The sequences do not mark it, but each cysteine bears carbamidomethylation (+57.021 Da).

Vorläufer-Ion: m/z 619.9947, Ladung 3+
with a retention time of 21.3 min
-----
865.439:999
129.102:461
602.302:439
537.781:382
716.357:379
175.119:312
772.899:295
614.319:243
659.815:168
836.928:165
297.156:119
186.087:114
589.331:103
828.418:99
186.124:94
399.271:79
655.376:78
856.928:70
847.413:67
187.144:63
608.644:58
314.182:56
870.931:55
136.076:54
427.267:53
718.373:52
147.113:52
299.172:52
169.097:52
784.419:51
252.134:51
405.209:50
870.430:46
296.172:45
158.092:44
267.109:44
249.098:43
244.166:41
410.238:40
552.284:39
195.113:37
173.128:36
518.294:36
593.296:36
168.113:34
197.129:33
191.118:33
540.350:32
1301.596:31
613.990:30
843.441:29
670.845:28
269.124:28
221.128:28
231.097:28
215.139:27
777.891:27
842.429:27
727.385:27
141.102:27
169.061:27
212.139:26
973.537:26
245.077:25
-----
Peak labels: y1-NH3 158.092, b2-H2O 168.113, b2-NH3 169.097, y1 175.119, int. GQ 186.087, b2 186.124, int. LT-CO 187.144, int. LT-H2O 197.129, int. LT 215.139, int. TE 231.097, int. DE 245.077, b3-H2O 296.172, b3-NH3 297.156, int. GQI 299.172, b3 314.182, a4 399.271, y3 405.209, b4-NH3 410.238, b4 427.267, y4 518.294, y9++ 537.781, b5 540.350, y5 589.331, y10-H2O++ 593.296, y10++ 602.302, parent-H2O+++ 613.990, parent-NH3+++ 614.319, b6 655.376, y11++ 659.815, b12++ 670.845, y12++ 716.357, y6 718.373, b13++ 727.385, y13++ 772.899, b7 784.419, y14-NH3++ 828.418, y14++ 836.928, b15++ 842.429, y7 847.413, y15-NH3++ 856.928, y15++ 865.439, y11-NH3 1301.596
Plausible peptides:
- KGQILDEAREEALTER: confident
Modifications: none
Elemental formula: C77H132N24O29
Monoisotopic mass: 1856.9592 Da
Precursor mass error: +1.6 ppm
Intensity explained: 80%
Source protein: ATP synthase subunit b (atpF, B6EHU1)
Location: 83-98

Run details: The sample was obtained from Aliivibrio salmonicida LFI1238. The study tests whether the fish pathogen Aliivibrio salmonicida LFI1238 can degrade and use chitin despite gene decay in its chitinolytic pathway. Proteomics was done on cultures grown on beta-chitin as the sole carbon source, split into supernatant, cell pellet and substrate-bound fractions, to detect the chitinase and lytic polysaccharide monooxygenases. Experimental condition: strain: LFI1238; medium: minimal medium with 1% beta-chitin as sole carbon source; time: mid-exponential phase. Cleaved with trypsin. Data were collected with HCD fragmentation on Q Exactive.